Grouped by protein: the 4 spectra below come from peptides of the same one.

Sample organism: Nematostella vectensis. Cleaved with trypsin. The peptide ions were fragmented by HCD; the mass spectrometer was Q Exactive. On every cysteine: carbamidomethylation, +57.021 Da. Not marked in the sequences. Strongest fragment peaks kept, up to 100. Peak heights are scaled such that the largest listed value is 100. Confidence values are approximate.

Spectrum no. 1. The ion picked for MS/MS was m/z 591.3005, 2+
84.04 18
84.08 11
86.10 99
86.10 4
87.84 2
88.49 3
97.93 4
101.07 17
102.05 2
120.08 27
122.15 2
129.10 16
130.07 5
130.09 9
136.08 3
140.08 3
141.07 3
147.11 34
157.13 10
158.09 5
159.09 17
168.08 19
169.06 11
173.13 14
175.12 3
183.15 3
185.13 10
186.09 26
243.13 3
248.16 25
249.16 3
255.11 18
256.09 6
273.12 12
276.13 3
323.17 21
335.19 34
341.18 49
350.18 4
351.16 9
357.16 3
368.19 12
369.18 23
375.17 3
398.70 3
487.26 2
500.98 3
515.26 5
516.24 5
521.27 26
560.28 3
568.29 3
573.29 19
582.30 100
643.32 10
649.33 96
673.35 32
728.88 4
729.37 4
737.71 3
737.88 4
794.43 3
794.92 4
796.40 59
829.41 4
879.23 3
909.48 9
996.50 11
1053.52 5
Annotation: {"parent-H2O 2+": 582.30, "Imm-L/I": 86.10, "y6": 649.33, "y7": 796.40, "y1": 147.11, "y3": 335.19, "Imm-F": 120.08, "b2": 186.09, "y4": 521.27, "y2": 248.16, "b4-NH3": 369.18, "b2-H2O": 168.08, "Imm-Q-NH3": 84.04, "b3-H2O": 255.11, "a1": 101.07, "Imm-W": 159.09, "y1-H2O": 129.10, "b4-H2O": 368.19, "b3": 273.12, "y9": 996.50, "Imm-K-NH3": 84.08, "b2-NH3": 169.06, "b7-H2O": 643.32, "y1-NH3": 130.09, "y8": 909.48, "b3-NH3": 256.09, "b5-NH3": 516.24, "a2": 158.09, "b5-H2O": 515.26, "y10": 1053.52, "int(FGA)": 276.13, "y7 2+": 398.70}
Hits:
- QGSLFGAWSTK (confidence 0.99)

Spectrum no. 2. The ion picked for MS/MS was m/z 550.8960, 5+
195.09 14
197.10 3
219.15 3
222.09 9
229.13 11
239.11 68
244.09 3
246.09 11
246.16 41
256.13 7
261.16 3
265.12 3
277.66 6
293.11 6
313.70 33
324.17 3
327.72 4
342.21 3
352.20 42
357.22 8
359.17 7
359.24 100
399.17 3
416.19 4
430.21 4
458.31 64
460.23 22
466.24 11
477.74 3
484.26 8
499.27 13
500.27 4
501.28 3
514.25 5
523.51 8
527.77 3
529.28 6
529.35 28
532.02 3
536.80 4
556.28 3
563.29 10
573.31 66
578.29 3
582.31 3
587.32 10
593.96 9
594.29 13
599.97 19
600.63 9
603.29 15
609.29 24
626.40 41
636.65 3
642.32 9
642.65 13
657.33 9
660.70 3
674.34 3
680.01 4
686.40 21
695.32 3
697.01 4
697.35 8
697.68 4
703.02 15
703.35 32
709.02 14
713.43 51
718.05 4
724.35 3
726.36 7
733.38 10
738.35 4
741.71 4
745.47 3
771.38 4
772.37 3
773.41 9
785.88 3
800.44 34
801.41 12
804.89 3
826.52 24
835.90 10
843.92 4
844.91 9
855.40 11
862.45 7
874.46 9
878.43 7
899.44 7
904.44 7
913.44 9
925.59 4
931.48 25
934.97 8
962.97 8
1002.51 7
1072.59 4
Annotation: {"y3": 359.24, "b2": 239.11, "y4": 458.31, "y7": 713.43, "b3": 352.20, "y2": 246.16, "y6": 626.40, "y6 2+": 313.70, "y5": 529.35, "b16 3+": 609.29, "y8": 826.52, "b19 3+": 709.02, "b4": 499.27, "b17 3+ M+1": 642.65, "b8-NH3": 855.40, "y2-NH3": 229.13, "b15-H2O 2+": 835.90, "b16 2+": 913.44, "b15 2+": 844.91, "b6": 657.33, "b17 3+": 642.32, "y7 2+": 357.22, "b17 2+": 962.97, "int(SPA)": 256.13, "b16-H2O 2+": 904.44, "b18 3+": 680.01, "b7": 771.38, "y9": 925.59, "b12 2+": 695.32, "b5-H2O": 582.31, "y18 3+": 660.70, "int(IF)": 261.16, "int(DQ)": 244.09, "y3-NH3": 342.21, "int(VSH)": 324.17}
Hits:
- THIFTGNTDQHHIVSHVISPAVIAR (confidence 0.99)

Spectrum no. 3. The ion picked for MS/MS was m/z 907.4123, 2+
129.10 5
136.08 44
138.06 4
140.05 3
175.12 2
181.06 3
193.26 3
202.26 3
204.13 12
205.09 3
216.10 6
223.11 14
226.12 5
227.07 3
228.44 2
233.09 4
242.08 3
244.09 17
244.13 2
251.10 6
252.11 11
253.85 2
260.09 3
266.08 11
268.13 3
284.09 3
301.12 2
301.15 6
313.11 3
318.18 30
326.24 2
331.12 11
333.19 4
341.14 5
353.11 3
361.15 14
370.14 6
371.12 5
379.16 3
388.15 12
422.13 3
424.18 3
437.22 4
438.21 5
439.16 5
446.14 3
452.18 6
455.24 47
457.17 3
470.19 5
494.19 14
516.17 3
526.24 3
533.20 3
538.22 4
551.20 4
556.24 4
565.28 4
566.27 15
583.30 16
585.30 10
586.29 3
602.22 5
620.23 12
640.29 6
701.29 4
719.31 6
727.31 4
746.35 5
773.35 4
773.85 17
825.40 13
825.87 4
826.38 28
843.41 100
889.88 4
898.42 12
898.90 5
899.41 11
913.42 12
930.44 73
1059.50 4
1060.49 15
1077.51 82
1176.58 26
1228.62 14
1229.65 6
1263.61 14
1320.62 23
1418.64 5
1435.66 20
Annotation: {"y7": 843.41, "y9": 1077.51, "y8": 930.44, "y4": 455.24, "Imm-Y": 136.08, "y3": 318.18, "y7-NH3": 826.38, "y10": 1176.58, "y12": 1320.62, "y13": 1435.66, "y14-NH3 2+": 773.85, "int(QD)": 244.09, "y5": 583.30, "y9-NH3": 1060.49, "y5-NH3": 566.27, "a2": 223.11, "b3-H2O": 361.15, "y11": 1263.61, "b4": 494.19, "parent-H2O 2+": 898.42, "y2": 204.13, "int(SQDG)": 388.15, "b6-H2O": 620.23, "y8-NH3": 913.42, "int(SQD)": 331.12, "int(HN)": 252.11, "y3-NH3": 301.15, "b2": 251.10, "int(PYQHN)": 640.29, "int(SQ)": 216.10, "y1-H2O": 129.10, "y13-NH3": 1418.64, "parent-NH3 2+": 898.90, "int(GSV-H2O)": 226.12, "y6": 746.35, "y4-NH3": 438.21, "b2-H2O": 233.09, "y4-H2O": 437.22, "y15 2+": 825.87, "y14-H2O 2+": 773.35, "y9-H2O": 1059.50, "b5": 551.20, "int(PYQH)": 526.24, "b3": 379.16, "int(SQD-H2O)": 313.11, "b5-H2O": 533.20, "int(DGS)": 260.09, "int(DGS-H2O)": 242.08, "int(GSV)": 244.13}
Hits:
- YSQDGSVFSPYQHNGK (confidence 0.99)

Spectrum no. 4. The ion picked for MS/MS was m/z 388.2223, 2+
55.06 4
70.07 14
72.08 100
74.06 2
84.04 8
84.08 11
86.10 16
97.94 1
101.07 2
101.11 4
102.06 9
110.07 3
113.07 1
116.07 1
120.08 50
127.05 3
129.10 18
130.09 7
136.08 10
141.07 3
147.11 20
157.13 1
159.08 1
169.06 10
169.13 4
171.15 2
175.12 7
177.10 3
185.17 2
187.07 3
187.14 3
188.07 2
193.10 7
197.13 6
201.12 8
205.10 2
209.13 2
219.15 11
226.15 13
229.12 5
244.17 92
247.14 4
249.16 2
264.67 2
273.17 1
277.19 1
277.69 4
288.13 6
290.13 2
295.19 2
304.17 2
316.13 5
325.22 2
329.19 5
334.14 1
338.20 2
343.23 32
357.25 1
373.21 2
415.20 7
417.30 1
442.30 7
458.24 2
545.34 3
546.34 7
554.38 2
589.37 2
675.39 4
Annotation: {"Imm-V": 72.08, "y2": 244.17, "Imm-F": 120.08, "y3": 343.23, "y1": 147.11, "y1-H2O": 129.10, "Imm-P": 70.07, "y2-H2O": 226.15, "int(FV-CO)": 219.15, "Imm-K-NH3": 84.08, "b2-H2O": 169.06, "a1": 102.06, "Imm-E-H2O": 84.04, "y4": 442.30, "b4-H2O": 415.20, "y1-NH3": 130.09, "int(VP)": 197.13, "b3-H2O": 316.13, "Imm-K": 101.11, "int(FV)": 247.14, "int(VP-CO)": 169.13, "int(GF-CO)": 177.10, "b2": 187.07, "y5 2+": 295.19, "int(GF)": 205.10, "y3-H2O": 325.22, "y5": 589.37, "int(GFV)": 304.17, "b3": 334.14, "a2": 159.08}
Hits:
- EGFVVPK (confidence 0.99)

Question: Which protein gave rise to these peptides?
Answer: Uncharacterized protein (NEMVEDRAFT_v1g247592, A7SV43).

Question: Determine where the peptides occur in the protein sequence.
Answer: EGFVVPK (643-649), QGSLFGAWSTK (690-700), THIFTGNTDQHHIVSHVISPAVIAR (911-935), YSQDGSVFSPYQHNGK (1057-1072).

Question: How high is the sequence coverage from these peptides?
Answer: Coverage = 59/1323 residues = 4%.